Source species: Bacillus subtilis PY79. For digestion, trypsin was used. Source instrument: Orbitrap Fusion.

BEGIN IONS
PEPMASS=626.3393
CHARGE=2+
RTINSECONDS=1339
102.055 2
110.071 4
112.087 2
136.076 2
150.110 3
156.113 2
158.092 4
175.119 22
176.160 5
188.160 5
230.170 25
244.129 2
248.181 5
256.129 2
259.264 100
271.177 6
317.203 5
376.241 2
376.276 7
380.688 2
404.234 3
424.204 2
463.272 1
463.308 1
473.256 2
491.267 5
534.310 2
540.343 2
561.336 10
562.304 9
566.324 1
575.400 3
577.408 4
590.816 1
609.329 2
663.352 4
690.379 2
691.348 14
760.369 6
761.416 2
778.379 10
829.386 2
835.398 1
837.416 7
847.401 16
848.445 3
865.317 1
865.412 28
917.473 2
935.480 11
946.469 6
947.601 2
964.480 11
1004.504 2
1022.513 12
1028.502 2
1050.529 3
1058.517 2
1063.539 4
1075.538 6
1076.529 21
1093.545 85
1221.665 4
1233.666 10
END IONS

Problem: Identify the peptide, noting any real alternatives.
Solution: [TMT6plex]-SSSAESSVIR [99%]

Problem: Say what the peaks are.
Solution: 102.06 is immonium E; 112.09 is immonium R-17; 158.09 is y(1)-17; 175.12 is y(1); 230.17 is tag ion; 271.18 is y(2)-17; 317.20 is b(1); 376.24 is a(2); 404.23 is b(2); 463.27 is a(3); 473.26 is b(3)-18; 491.27 is b(3); 534.31 is a(4); 561.34 is y(5); 562.30 is b(4); 663.35 is a(5); 690.38 is y(6); 691.35 is b(5); 760.37 is b(6)-18; 761.42 is y(7); 778.38 is b(6); 837.42 is a(7); 847.40 is b(7)-18; 848.45 is y(8); 865.41 is b(7); 917.47 is y(9)-18; 935.48 is y(9); 946.47 is b(8)-18; 964.48 is b(8)

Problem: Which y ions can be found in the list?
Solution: y1, y5, y6, y7, y8 and y9.

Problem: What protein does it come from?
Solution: Lon protease 1 (lon1, P37945), residues 281 to 290.

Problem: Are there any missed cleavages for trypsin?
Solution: There are none.

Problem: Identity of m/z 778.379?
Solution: m/z 778.379 is labelled b(6), which refers to the first 6 residues (SSSAES), charge 1+.